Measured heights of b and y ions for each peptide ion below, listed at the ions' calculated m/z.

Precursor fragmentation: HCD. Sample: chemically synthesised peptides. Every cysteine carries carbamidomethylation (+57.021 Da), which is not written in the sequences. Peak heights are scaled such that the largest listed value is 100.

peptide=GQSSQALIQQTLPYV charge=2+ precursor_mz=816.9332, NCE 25
186.087  2 "b_2"
281.150  7 "y_2"
378.202  100 "y_3"
491.286  4 "y_4"
559.247  4 "b_6"
672.331  8 "b_7"
720.393  4 "y_6"
785.415  11 "b_8"
848.451  10 "y_7"
913.474  3 "b_9"
961.535  3 "y_8"
1041.532  3 "b_10"
1142.580  7 "b_11"
1255.664  17 "b_12"

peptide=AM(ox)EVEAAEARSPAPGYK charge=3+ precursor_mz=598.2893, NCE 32
147.113  12 "y_1"
219.080  23 "b_2"
310.176  5 "y_2"
348.122  17 "b_3"
367.198  1 "y_3"
447.191  4 "b_4"
464.250  33 "y_4"
473.759  13 "y_9(2+)"
537.748  3 "b_10(2+)"
538.280  4 "y_10(2+)"
573.799  10 "y_11(2+)"
581.264  1 "b_11(2+)"
609.317  28 "y_12(2+)"
632.340  3 "y_6"
673.839  71 "y_13(2+)"
719.372  4 "y_7"
723.373  52 "y_14(2+)"
787.894  100 "y_15(2+)"
861.412  2 "y_16(2+)"
875.473  1 "y_8"
946.510  5 "y_9"
1075.553  4 "y_10"
1146.590  3 "y_11"
1217.627  3 "y_12"
1346.670  3 "y_13"

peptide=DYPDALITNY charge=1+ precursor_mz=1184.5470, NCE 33
182.081  3 "y_1"
279.098  18 "b_2"
296.124  15 "y_2"
376.150  9 "b_3"
491.177  15 "b_4"
562.214  95 "b_5"
675.298  100 "b_6"
788.383  19 "b_7"
889.430  12 "b_8"
906.457  6 "y_8"
1003.473  3 "b_9"

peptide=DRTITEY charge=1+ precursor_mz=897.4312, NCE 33
272.135  18 "b_2"
311.124  4 "y_2"
373.183  12 "b_3"
412.171  7 "y_3"
486.267  6 "b_4"
525.255  2 "y_4"
587.315  6 "b_5"
716.357  36 "b_6"
782.404  100 "y_6"

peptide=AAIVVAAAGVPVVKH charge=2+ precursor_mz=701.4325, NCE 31
143.081  4 "b_2"
156.077  33 "y_1"
256.166  97 "b_3"
284.172  23 "y_2"
355.234  100 "b_4"
383.240  12 "y_3"
403.748  1 "y_8(2+)"
439.266  3 "y_9(2+)"
454.302  37 "b_5"
474.785  6 "y_10(2+)"
482.309  2 "y_4"
524.319  13 "y_11(2+)"
525.340  26 "b_6"
573.853  15 "y_12(2+)"
579.361  81 "y_5"
596.377  20 "b_7"
630.395  6 "y_13(2+)"
667.414  9 "b_8"
678.430  8 "y_6"
724.435  15 "b_9"
735.451  51 "y_7"
806.488  47 "y_8"
823.504  5 "b_10"
877.525  54 "y_9"
948.562  83 "y_10"
1047.631  53 "y_11"
1146.699  16 "y_12"

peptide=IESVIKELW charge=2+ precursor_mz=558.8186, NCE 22
205.097  28 "y_1"
243.134  69 "b_2"
318.181  6 "y_2"
330.166  9 "b_3"
429.234  7 "b_4"
437.755  2 "y_7(2+)"
456.774  2 "b_8(2+)"
502.277  3 "y_8(2+)"
542.318  5 "b_5"
575.319  13 "y_4"
670.413  10 "b_6"
688.403  25 "y_5"
787.471  8 "y_6"
799.456  9 "b_7"
874.503  100 "y_7"
912.540  31 "b_8"
1003.546  13 "y_8"

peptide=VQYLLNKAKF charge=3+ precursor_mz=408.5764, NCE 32
166.086  44 "y_1"
183.113  6 "y_3(2+)"
228.134  59 "b_2"
294.181  42 "y_2"
304.182  5 "y_5(2+)"
360.724  13 "y_6(2+)"
365.218  29 "y_3"
391.198  19 "b_3"
417.266  18 "y_7(2+)"
493.313  34 "y_4"
498.797  12 "y_8(2+)"
504.282  5 "b_4"
562.827  3 "y_9(2+)"
607.356  71 "y_5"
720.440  100 "y_6"
731.409  3 "b_6"
833.524  40 "y_7"
996.588  4 "y_8"

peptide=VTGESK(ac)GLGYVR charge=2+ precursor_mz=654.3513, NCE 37
175.119  37 "y_1"
201.123  23 "b_2"
258.145  15 "b_3"
274.187  9 "y_2"
387.187  5 "b_4"
417.745  4 "y_7(2+)"
437.251  8 "y_3"
461.261  4 "y_8(2+)"
494.272  50 "y_4"
604.817  4 "y_11(2+)"
607.356  18 "y_5"
664.378  100 "y_6"
834.483  27 "y_7"
921.515  63 "y_8"
1050.558  12 "y_9"
1107.579  59 "y_10"
1208.627  15 "y_11"

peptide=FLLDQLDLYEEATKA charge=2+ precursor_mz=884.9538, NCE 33
218.150  17 "y_2"
261.160  100 "b_2"
319.198  12 "y_3"
374.244  9 "b_3"
390.235  15 "y_4"
406.195  2 "y_7(2+)"
489.271  12 "b_4"
519.277  17 "y_5"
617.329  7 "b_5"
648.320  17 "y_6"
730.413  3 "b_6"
811.383  24 "y_7"
845.440  4 "b_7"
924.467  18 "y_8"
958.524  3 "b_8"
1039.494  36 "y_9"
1152.578  23 "y_10"
1280.637  10 "y_11"
1395.664  27 "y_12"
1508.748  17 "y_13"
1621.832  1 "y_14"

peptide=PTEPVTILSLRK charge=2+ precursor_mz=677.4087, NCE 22
147.113  6 "y_1"
199.108  17 "b_2"
303.214  2 "y_2"
328.150  62 "b_3"
416.298  3 "y_3"
425.203  3 "b_4"
503.330  13 "y_4"
513.837  34 "y_9(2+)"
524.271  11 "b_5"
578.358  45 "y_10(2+)"
604.356  20 "b_11(2+)"
616.414  19 "y_5"
625.319  6 "b_6"
628.882  21 "y_11(2+)"
729.498  11 "y_6"
738.403  8 "b_7"
830.546  19 "y_7"
851.487  5 "b_8"
929.614  4 "y_8"
1026.667  100 "y_9"
1155.710  15 "y_10"
1207.704  3 "b_11"
1256.757  6 "y_11"

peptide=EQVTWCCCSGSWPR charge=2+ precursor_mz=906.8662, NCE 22
175.119  3 "y_1"
258.108  24 "b_2"
272.172  83 "y_2"
357.177  30 "b_3"
545.283  9 "y_4"
585.218  4 "y_9(2+)"
602.305  15 "y_5"
644.304  10 "b_5"
678.258  28 "y_10(2+)"
689.337  15 "y_6"
728.781  39 "y_11(2+)"
778.316  34 "y_12(2+)"
804.334  9 "b_6"
849.367  21 "y_7"
964.365  3 "b_7"
1009.398  43 "y_8"
1169.428  100 "y_9"
1355.481  47 "b_11"
1456.556  40 "y_11"
1541.561  7 "b_12"
1555.624  8 "y_12"

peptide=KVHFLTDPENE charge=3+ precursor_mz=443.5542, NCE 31
148.060  44 "y_1"
228.171  1 "b_2"
262.103  13 "y_2"
313.195  5 "b_5(2+)"
363.719  7 "b_6(2+)"
365.230  13 "b_3"
421.232  100 "b_7(2+)"
469.758  34 "b_8(2+)"
512.298  8 "b_4"
534.280  11 "b_9(2+)"
591.301  3 "b_10(2+)"
625.382  8 "b_5"
726.430  8 "b_6"
841.457  39 "b_7"
1067.552  4 "b_9"

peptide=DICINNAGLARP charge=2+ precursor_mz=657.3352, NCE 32
116.071  12 "y_1"
229.118  25 "b_2"
272.172  19 "y_2"
343.209  20 "y_3"
389.149  61 "b_3"
456.293  9 "y_4"
502.233  4 "b_4"
513.314  46 "y_5"
543.280  7 "y_10(2+)"
584.352  27 "y_6"
698.394  31 "y_7"
801.356  3 "b_7"
812.437  100 "y_8"
925.521  44 "y_9"
1085.552  31 "y_10"
1198.600  2 "b_11"